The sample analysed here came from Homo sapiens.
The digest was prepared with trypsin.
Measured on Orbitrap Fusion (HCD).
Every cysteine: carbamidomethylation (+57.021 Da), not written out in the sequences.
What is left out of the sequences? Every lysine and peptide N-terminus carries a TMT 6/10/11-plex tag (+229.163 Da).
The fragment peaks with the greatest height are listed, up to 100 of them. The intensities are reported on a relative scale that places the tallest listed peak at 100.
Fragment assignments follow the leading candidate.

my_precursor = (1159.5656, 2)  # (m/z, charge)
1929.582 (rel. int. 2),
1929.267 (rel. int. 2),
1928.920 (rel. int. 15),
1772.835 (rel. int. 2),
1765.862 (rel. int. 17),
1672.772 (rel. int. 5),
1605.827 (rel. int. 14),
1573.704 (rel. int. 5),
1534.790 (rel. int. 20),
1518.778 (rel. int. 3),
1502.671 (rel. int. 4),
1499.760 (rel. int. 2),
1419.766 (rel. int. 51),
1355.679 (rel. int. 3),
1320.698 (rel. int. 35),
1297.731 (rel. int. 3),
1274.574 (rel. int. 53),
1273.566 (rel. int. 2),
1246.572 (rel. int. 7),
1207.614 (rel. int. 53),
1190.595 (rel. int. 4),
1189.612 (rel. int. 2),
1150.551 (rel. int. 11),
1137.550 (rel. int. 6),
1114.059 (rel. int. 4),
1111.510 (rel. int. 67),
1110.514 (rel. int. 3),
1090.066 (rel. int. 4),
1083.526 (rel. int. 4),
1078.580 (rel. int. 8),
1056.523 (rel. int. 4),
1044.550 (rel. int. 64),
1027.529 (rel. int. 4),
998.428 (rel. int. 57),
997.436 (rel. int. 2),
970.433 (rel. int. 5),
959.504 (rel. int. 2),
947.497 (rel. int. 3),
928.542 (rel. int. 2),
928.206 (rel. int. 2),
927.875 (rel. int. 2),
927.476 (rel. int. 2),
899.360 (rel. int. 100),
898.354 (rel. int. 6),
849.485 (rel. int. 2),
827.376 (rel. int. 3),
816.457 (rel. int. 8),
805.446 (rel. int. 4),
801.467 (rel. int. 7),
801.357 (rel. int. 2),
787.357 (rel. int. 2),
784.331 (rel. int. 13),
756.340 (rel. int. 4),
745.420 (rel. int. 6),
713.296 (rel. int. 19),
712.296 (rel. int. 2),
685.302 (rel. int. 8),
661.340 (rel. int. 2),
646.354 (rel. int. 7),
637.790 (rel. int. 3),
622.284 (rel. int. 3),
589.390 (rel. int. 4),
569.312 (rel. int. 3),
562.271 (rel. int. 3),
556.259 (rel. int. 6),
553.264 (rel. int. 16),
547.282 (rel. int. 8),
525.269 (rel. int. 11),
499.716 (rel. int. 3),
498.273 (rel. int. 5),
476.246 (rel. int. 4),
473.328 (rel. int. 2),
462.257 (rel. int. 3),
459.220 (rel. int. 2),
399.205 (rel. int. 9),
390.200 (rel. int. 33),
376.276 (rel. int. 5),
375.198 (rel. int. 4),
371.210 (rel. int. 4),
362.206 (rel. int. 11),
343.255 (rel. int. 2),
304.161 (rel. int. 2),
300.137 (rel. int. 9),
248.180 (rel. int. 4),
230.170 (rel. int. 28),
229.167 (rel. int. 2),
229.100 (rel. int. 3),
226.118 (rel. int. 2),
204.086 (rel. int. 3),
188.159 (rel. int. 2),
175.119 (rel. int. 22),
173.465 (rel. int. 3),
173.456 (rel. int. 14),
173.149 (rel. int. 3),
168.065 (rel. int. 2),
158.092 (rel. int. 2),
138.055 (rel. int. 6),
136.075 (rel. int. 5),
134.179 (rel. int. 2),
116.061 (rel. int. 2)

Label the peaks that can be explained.
175.119 y1 +R, 304.161 y2 +E, 375.198 y3 +A, 476.246 y4 +T, 547.282 y5 +A, 646.354 y6 +V, 745.420 y7 +V, 816.457 y8 +A, 947.497 y9 +M, 1044.550 y10 +P, 1207.614 y11 +Y, 1320.698 y12 +I, 1419.766 y13 +V, 1534.790 y14 +D, 1605.827 y15 +A, 1765.862 y16 +C, 1928.920 y17 +Y, 390.200 b1 +C, 553.264 b2 +Y, 713.296 b3 +C, 784.331 b4 +A, 899.360 b5 +D, 998.428 b6 +V, 1111.510 b7 +I, 1274.574 b8 +Y, 1502.671 b10 +PM, 1573.704 b11 +A, 1672.772 b12 +V, 158.092 y1-NH3, 459.220 y4-NH3, 1027.529 y10-NH3, 1189.612 y11-H2O, 1190.595 y11-NH3, 362.206 a1, 525.269 a2, 685.302 a3, 756.340 a4, 970.433 a6, 1246.572 a8, 1150.551 precursor-H2O^2, 229.100 internal PM, 300.137 internal PMA, 399.205 internal PMAV, 498.273 internal PMAVV, 569.312 internal PMAVVA, 136.075 Imm-Y, 230.170 cleaved tag

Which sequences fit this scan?
CYCADVIYPMAVVATAER
Estimated probability: 99%
Competing matches: none found

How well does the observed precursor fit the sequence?
The calculated m/z comes out at 1159.5627, for an error of +2.5 ppm.

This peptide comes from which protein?
mRNA export factor RAE1 (RAE1, P78406), residues 173 to 190.

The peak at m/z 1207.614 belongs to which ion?
The peak at m/z 1207.614 is the ion y11, which here means the last 11 residues (YPMAVVATAER), charge 1+.

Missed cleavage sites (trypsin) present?
It has none.